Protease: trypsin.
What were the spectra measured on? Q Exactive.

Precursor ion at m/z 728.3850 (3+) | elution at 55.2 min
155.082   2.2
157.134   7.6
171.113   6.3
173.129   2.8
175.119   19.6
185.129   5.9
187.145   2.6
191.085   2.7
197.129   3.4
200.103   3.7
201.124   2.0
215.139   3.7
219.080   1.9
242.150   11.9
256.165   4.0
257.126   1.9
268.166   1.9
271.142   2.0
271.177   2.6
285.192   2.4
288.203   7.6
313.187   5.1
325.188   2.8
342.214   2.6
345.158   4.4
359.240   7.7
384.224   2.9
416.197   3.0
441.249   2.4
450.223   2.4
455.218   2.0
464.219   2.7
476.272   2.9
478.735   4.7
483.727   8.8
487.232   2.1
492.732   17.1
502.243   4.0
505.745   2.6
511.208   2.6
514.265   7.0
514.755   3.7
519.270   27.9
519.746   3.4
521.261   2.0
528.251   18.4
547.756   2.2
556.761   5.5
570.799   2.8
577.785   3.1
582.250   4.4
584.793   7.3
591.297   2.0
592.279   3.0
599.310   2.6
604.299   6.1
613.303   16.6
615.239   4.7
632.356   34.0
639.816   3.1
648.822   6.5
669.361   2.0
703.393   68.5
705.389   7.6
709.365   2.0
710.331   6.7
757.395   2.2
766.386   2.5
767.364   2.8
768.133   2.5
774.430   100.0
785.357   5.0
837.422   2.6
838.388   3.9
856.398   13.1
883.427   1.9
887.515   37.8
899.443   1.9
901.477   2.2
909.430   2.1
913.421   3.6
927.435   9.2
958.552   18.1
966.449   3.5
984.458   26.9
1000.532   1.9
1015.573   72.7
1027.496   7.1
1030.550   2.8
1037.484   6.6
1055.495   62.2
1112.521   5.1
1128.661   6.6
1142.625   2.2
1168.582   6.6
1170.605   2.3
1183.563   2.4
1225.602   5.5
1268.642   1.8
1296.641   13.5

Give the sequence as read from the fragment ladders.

The precursor at m/z 728.3850 with charge 3+ has a neutral mass of 2182.133 Da.

Beginning at water plus a proton (19.018), read the y ions from the C-terminus:
y1 175.119: +156.101 = R
y2 288.203: +113.084 = L/I
y3 359.240: +71.037 = A
y4 519.270: +160.030 = C(+57.02)
y5 632.356: +113.086 = L/I
y6 703.393: +71.037 = A
y7 774.430: +71.037 = A
y8 887.515: +113.085 = L/I
y9 958.552: +71.037 = A
y10 1015.573: +57.021 = G
y11 1128.661: +113.088 = L/I
Remainder from the last y ion to MH+: 1054.48 = a gap that this step does not resolve

b ladder from the N-terminus, baseline proton = 1.007:
b2 219.080: +218.073 = a gap that may be A + M(+15.99), or M + S (this step gives no order)
b? 785.357: +566.277 = a gap that this step does not resolve
b? 856.398: +71.041 = A
b? 927.435: +71.037 = A
b? 984.458: +57.023 = G
b? 1055.495: +71.037 = A
b? 1168.582: +113.087 = L/I
b? 1225.602: +57.020 = G
b? 1296.641: +71.039 = A

Sequence with mass gaps: (218.073 Da)(566.277 Da)AAGALGALAALC(+57.02)ALR. Read L as L or I.

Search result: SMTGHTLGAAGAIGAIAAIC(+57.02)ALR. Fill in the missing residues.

Gap 218.073 -> SM (218.073)
Gap 566.277 -> TGHTLG (566.281)
Total: 2182.135 Da calculated, 2182.133 Da from the precursor.

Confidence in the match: near certain, 99%
Peak annotations:
AI-CO internal	157.134
LG internal	171.113
y(1)	175.119
AI internal	185.129
TL-CO internal	187.145
a(2)	191.085
TL-H2O internal	197.129
GAA internal	200.103
TL internal	215.139
b(2)	219.080
LGA internal	242.150
AIA internal	256.165
GAAG internal	257.126
AAGA internal	271.142
y(2)-NH3	271.177
y(2)	288.203
LGAA internal	313.187
y(3)-NH3	342.214
AIC(+57.02) internal	345.158
y(3)	359.240
AAIC(+57.02) internal	416.197
b(10)-H2O++	455.218
b(10)++	464.219
b(11)-H2O++	483.727
b(11)++	492.732
y(4)-NH3	502.243
y(4)	519.270
b(12)++	528.251
b(13)++	584.793
b(14)-H2O++	604.299
b(14)++	613.303
y(5)	632.356
b(15)-H2O++	639.816
b(15)++	648.822
y(6)	703.393
b(7)-H2O	710.331
y(7)	774.430
b(8)	785.357
b(9)-H2O	838.388
b(9)	856.398
y(8)	887.515
a(10)	899.443
b(10)-H2O	909.430
b(10)	927.435
y(9)	958.552
b(11)-H2O	966.449
b(11)	984.458
y(10)	1015.573
a(12)	1027.496
b(12)-H2O	1037.484
b(12)	1055.495
y(11)	1128.661
b(13)	1168.582
b(14)	1225.602
a(15)	1268.642
b(15)	1296.641